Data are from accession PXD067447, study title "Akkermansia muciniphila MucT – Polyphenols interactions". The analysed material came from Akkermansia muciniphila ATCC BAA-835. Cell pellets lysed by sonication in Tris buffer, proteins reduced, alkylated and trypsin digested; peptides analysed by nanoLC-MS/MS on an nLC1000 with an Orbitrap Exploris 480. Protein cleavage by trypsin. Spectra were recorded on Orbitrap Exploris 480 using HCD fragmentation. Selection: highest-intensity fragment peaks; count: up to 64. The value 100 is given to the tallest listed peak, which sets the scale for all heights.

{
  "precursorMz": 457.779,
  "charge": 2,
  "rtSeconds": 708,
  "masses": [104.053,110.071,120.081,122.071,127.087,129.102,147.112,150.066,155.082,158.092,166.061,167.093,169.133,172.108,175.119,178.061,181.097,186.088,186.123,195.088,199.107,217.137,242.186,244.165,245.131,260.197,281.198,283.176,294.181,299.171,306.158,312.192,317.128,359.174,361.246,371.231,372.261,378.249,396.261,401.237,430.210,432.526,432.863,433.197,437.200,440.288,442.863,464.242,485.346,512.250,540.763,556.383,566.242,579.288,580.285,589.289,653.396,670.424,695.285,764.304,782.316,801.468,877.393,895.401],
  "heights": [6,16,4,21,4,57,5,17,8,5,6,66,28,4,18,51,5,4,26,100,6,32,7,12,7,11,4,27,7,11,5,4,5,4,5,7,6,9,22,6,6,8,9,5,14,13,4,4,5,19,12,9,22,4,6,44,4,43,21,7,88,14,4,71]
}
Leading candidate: LMNALKPK (fairly confident, 90%)
Molecular formula: C41H75N11O10S
Calculated monoisotopic mass: 913.5419 Da
Intensity explained: 20%
Cleavages seen: 7 of 7
Protein match: Uncharacterized protein (Amuc_1988, B2UNT3)
Precursor neutral mass: 913.543 Da
Annotation:
129.10,y1-H2O
670.42,y6
217.14,a2
801.47,y7
244.17,y2
556.38,y5
245.13,b2
104.05,M immonium
372.26,y3
401.24,y7^2
430.21,b4
485.35,y4
147.11,y1
653.40,y6-NH3
359.17,b3
Likely interfering peptide: GHPGKLSEEMMR [z=3] - y1 175.12, b2 195.09, y2 306.16, y3 437.20, y4 566.24, y5 695.29, y6 782.32, y7 895.40